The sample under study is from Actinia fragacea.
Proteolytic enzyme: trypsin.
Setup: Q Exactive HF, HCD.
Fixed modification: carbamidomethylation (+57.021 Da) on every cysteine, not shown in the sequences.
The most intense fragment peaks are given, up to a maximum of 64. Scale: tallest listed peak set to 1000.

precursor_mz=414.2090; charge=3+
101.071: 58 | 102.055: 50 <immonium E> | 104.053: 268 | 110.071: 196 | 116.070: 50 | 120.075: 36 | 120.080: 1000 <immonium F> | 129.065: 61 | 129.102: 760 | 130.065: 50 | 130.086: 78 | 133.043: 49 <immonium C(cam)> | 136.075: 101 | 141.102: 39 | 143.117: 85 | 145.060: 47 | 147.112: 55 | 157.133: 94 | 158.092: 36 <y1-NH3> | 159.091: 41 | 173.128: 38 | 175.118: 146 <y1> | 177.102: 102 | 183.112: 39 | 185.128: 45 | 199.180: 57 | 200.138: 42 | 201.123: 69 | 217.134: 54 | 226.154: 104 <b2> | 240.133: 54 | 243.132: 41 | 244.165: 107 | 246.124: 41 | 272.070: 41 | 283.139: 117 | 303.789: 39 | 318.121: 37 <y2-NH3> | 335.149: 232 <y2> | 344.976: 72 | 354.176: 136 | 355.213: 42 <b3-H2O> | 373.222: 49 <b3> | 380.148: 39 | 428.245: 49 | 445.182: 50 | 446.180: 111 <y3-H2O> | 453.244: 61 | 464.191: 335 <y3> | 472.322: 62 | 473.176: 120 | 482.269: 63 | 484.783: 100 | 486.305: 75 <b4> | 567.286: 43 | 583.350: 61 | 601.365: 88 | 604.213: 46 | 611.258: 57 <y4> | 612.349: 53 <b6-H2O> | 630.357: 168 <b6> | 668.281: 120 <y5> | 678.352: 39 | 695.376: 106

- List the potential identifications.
  KPFLSGFECR [very high, 99%]

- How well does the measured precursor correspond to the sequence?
  With a calculated m/z of 414.2096, the error comes to -1.5 ppm.

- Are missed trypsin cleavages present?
  None present.

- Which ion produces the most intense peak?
  The peak at m/z 120.080 comes from immonium F, that is, the immonium ion of phenylalanine.